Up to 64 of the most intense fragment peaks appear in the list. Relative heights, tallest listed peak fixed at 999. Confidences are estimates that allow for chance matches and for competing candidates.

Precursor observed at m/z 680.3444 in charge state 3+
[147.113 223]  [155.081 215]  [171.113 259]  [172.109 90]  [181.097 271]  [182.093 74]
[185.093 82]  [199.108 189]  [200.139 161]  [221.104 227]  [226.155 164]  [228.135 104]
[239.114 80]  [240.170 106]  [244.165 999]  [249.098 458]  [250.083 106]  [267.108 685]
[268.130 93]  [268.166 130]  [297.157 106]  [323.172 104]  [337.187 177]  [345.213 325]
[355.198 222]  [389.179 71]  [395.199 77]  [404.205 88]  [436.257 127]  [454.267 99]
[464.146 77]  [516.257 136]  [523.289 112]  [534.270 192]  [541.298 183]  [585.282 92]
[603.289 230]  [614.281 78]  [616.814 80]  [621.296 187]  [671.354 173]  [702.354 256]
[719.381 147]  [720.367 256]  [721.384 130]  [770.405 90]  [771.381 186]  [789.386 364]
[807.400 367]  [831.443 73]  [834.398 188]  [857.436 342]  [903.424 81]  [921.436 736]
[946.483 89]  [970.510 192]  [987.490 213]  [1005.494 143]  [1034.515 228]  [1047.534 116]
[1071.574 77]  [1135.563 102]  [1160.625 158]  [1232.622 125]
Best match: EHPGLSVSPTLSDNM[+15.9949]LTPK [99%]
PTMs: oxidation on M15
Chemical formula: C87H143N23O31S
Calculated mass: 2038.0041 Da
Precursor neutral mass: 2038.011 Da
Residues whose order the peaks leave open: E1-H2, P3-L5, N14-L16
Assigned peaks:
m/z 147.113: y1
m/z 244.165: y2
m/z 345.213: y3
m/z 719.381: y6
m/z 834.398: y7
m/z 921.436: y8
m/z 1034.515: y9
m/z 1135.563: y10
m/z 1232.622: y11
m/z 616.814: y11^2
m/z 267.108: b2
m/z 534.270: b5
m/z 621.296: b6
m/z 720.367: b7
m/z 807.400: b8
m/z 404.205: b8^2
m/z 1005.494: b10
m/z 226.155: y2-18
m/z 770.405: y7-64
m/z 857.436: y8-64
m/z 903.424: y8-18
m/z 1071.574: y10-64
m/z 946.483: y18-18^2
m/z 249.098: b2-18
m/z 516.257: b5-18
m/z 603.289: b6-18
m/z 702.354: b7-18
m/z 789.386: b8-18
m/z 395.199: b8-18^2
m/z 987.490: b10-18
m/z 239.114: a2
m/z 155.081: PG internal
m/z 171.113: GL internal
m/z 181.097: PT-18 internal
m/z 185.093: SP internal
m/z 199.108: PT internal
m/z 268.166: PGL internal
m/z 355.198: PGLS internal
m/z 454.267: PGLSV internal
m/z 464.146: SDNM[+15.9949] internal
m/z 541.298: PGLSVS internal

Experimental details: Species in the dataset: Caenorhabditis elegans and Homo sapiens. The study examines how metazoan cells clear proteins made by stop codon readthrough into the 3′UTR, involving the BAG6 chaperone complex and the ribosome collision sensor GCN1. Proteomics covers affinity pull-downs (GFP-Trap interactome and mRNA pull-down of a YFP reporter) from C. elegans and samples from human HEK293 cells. The protease here was trypsin. Fragment spectra were generated by HCD and measured on Q Exactive HF.